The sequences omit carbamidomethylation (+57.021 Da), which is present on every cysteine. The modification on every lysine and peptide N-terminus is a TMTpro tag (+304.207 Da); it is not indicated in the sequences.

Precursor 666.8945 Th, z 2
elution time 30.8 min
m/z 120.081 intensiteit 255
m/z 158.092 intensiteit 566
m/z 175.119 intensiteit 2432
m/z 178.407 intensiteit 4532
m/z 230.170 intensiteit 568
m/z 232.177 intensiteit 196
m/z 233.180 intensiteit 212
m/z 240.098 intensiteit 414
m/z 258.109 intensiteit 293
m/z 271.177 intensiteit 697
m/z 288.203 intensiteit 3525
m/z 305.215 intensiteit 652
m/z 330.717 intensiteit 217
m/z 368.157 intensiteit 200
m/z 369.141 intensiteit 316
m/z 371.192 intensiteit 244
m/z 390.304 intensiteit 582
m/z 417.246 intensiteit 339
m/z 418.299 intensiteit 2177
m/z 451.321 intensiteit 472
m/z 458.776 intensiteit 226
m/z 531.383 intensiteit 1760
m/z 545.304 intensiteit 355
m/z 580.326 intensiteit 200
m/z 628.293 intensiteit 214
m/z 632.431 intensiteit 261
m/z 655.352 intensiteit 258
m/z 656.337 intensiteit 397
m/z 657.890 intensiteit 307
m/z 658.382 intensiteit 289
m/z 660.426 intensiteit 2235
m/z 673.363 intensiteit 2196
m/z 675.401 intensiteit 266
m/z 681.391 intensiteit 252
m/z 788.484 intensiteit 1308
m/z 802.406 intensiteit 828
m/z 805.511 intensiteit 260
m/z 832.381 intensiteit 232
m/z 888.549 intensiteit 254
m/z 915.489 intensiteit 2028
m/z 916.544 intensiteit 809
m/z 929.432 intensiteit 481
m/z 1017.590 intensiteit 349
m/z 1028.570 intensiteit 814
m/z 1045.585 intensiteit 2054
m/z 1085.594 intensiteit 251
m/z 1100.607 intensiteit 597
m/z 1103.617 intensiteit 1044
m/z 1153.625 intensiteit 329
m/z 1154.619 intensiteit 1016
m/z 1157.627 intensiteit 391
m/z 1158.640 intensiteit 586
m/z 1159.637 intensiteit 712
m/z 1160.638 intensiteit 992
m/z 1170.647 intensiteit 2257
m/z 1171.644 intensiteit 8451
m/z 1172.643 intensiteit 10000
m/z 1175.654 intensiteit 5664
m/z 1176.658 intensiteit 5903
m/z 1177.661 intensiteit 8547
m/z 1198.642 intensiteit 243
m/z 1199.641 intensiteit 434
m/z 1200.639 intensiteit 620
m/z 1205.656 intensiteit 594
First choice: LLEQQELR [secure]
Modified residues: only the fixed ones | Chemical formula: C52[13C]7H102N14[15N]2O18 | Theoretical neutral mass: 1331.7734 Da | Precursor error: +0.8 ppm | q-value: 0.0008 | Source protein: Nucleolar protein 10 (NOL10, Q9BSC4) | Residues: 523-530 | Organism: Homo sapiens | Precursor neutral mass: 1331.774 Da
Peaks accounted for:
175.119 → y1
288.203 → y2
417.246 → y3
545.304 → y4
673.363 → y5
802.406 → y6
915.489 → y7
418.299 → b1
531.383 → b2
660.426 → b3
788.484 → b4
916.544 → b5
1045.585 → b6
158.092 → y1-NH3
271.177 → y2-NH3
655.352 → y5-H2O
656.337 → y5-NH3
390.304 → a1
632.431 → a3
888.549 → a5
1017.590 → a6
657.890 → prec-H2O^2
658.382 → prec-NH3^2
371.192 → internal-LEQ
305.215 → whole tag

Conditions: The specimen is from Homo sapiens. Cells lysed in 8 M urea/EPPS, reduced (TCEP), alkylated (iodoacetamide), methanol-chloroform precipitated, trypsin digested, TMT labelled and fractionated; analysed on Orbitrap Fusion Lumos. Proteolysis: trypsin. Data were collected with HCD fragmentation on Orbitrap Fusion Lumos.